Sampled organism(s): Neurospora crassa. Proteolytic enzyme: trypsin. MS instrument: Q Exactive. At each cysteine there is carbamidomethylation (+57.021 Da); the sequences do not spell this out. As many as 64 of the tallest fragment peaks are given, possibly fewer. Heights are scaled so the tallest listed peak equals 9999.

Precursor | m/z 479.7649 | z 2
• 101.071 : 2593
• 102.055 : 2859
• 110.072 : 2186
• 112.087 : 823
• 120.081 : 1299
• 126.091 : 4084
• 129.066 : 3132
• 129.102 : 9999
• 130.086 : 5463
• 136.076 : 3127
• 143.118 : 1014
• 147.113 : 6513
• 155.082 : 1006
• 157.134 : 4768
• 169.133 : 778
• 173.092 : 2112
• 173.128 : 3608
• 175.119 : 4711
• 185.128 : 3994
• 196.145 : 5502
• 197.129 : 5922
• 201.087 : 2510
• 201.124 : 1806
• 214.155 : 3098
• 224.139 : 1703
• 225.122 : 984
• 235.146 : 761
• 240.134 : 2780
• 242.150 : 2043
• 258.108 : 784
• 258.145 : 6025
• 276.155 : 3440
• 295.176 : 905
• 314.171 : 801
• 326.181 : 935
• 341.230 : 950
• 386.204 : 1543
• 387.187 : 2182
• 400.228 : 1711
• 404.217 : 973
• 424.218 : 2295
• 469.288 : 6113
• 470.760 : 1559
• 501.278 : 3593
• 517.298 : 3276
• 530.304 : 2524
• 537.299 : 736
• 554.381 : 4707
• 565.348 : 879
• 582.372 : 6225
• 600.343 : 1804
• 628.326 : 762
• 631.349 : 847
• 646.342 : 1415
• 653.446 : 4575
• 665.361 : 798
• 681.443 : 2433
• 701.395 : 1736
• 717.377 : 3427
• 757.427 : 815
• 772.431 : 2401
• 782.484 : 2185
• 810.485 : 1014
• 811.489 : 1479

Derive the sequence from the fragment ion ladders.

At charge 2+, a precursor m/z of 479.7649 gives a neutral mass of 957.515 Da.

In the y series, reading runs from the C-terminus and begins at water plus a proton (19.018):
y1 147.113: +128.095 = K
y2 276.155: +129.042 = E
y3 404.217: +128.062 = Q
y4 517.298: +113.081 = L/I
y5 646.342: +129.044 = E
y6 717.377: +71.035 = A
Final y -> MH+: 241.15 = maybe L/I + Q; order not shown

What the steps support is <gap 241.15>AELQEK; they leave the rest open. Leu and Ile weigh the same, so both are written L.

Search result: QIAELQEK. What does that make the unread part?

The gap of 241.15 is QI, calculated 241.143.
The whole peptide comes to 957.513 Da, against 957.515 measured.

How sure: 99%
Assigned peaks:
101.071 a1
102.055 imm(E)
129.102 y1-H2O
130.086 y1-NH3
147.113 y1
214.155 a2
224.139 b2-H2O
225.122 b2-NH3
242.150 b2
258.145 y2-H2O
276.155 y2
295.176 b3-H2O
314.171 internal-IAE
386.204 y3-H2O
387.187 y3-NH3
404.217 y3
424.218 b4-H2O
470.760 parent-H2O(2+)
517.298 y4
537.299 b5-H2O
628.326 y5-H2O
646.342 y5
665.361 b6-H2O
717.377 y6